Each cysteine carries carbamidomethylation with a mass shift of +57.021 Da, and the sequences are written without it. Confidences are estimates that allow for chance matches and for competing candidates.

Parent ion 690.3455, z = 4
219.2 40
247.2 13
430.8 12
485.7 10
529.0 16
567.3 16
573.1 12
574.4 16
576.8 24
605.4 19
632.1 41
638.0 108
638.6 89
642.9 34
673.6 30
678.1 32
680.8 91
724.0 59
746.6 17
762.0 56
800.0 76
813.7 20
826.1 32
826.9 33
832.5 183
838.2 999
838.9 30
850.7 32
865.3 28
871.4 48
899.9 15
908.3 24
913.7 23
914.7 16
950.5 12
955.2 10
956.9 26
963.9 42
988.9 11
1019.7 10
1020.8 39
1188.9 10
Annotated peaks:
* 850.7 = y17²⁺
* 963.9 = y19²⁺ +NI
* 1020.8 = y20²⁺ +I
* 680.8 = y20³⁺
* 762.0 = y22³⁺ +NE
* 800.0 = y23³⁺ +N
* 838.2 = y24³⁺ +D
* 871.4 = y25³⁺ +V
* 832.5 = b7
* 219.2 = a2
Top candidate: FVDNNEINIDHTGVSDELGGQGVGK(+8)K(+8)
Assignment confidence: 99%
Modifications: a heavy SILAC label on K25 and a heavy SILAC label on K26
Elemental formula: C104[13C]12H184N30[15N]4O43
Calculated mass: 2757.3540 Da
Precursor error: -0.4 ppm
Explained intensity: 65%
Bonds covered: 7 of 25
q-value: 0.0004
From protein: Acetyltransferase, GNAT family protein (NWMN_2419, A0A0H3KAG0)
Position in protein: 33-58
Taxon: Staphylococcus aureus
Precursor neutral mass: 2757.353 Da

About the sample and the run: Source organism: Staphylococcus aureus subsp. aureus str. Newman. Digest: trypsin. Fragment m/z values are accurate only to about 0.5.